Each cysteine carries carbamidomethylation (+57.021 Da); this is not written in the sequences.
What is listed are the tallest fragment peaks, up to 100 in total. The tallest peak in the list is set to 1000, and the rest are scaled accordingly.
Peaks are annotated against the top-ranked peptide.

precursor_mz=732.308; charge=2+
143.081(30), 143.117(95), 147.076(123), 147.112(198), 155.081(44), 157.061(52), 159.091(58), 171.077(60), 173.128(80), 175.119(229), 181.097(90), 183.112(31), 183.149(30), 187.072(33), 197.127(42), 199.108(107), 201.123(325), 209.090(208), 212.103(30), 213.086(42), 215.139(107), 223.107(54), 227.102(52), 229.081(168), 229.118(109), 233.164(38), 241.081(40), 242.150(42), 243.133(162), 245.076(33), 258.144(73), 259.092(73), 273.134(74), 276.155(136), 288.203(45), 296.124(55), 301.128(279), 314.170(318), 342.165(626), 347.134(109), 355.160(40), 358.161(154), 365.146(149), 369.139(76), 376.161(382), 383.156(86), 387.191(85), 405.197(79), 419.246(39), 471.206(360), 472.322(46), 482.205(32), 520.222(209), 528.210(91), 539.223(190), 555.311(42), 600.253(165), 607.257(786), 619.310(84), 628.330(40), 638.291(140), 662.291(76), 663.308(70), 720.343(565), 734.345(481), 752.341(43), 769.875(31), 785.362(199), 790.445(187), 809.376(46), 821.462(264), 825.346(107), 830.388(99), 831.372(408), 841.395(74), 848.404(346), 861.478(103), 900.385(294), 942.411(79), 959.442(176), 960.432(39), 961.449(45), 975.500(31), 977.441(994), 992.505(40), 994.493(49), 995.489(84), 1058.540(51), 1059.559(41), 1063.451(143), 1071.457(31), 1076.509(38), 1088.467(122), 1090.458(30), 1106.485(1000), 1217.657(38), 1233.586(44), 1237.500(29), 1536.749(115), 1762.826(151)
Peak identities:
y3 +HYG 376.161
y4 +Y 539.223
y5 +V 638.291
y6 +F 785.362
y7 +D 900.385
y8 +Y 1063.451
y10 +SS 1237.500
b2 +EP 227.102
b9 1088.467
b2-H2O 209.090
b3-H2O 296.124
b4-H2O 383.156
a2 199.108
Suggested sequence: EPSSYDFVYHYG
Certainty: 90%
Mods: none | Share of listed intensity explained: 14% | Bond coverage: 7 of 11 | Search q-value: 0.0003 | Species: Homo sapiens | Neutral mass: 1462.601 Da | Residues whose order the peaks leave open: E1-P2, H10-G12

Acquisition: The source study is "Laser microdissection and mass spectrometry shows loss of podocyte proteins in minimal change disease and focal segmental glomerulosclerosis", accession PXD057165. Sample species: Homo sapiens. The proteins had been digested by trypsin. Note that the instrument was Q Exactive.